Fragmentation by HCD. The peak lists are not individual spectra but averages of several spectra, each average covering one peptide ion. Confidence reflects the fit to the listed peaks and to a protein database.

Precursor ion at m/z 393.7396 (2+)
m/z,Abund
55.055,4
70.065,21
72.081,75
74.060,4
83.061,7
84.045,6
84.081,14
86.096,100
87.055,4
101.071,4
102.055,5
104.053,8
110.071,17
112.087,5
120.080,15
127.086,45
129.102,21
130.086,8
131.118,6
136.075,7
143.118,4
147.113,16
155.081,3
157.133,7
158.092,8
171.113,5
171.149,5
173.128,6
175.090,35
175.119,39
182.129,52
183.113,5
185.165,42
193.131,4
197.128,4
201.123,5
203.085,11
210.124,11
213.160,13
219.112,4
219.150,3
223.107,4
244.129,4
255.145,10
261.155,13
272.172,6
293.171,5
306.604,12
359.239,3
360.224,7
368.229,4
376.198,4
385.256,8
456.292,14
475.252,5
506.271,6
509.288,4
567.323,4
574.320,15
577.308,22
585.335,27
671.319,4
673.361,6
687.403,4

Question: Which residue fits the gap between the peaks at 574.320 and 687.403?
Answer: The residue matching the gap of 113.083 is leucine or isoleucine (L/I), residue mass 113.084.

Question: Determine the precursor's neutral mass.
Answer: Multiplying (m/z − 1.00728) by 2 gives a neutral mass of 785.465 Da.

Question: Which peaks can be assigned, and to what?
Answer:
- imm V, 72.081
- imm K-NH3, 84.081
- imm L/I, 86.096
- imm N, 87.055
- y(1)-H2O, 129.102
- y(1)-NH3, 130.086
- y(1), 147.113
- a(2), 185.165
- b(2), 213.160
- y(2)-NH3, 244.129
- y(2), 261.155
- y(3), 360.224
- y(4), 475.252
- y(5), 574.320
- y(6), 687.403

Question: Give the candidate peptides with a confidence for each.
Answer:
1. VLVDVNK | 0.99

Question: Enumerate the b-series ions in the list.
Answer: b2.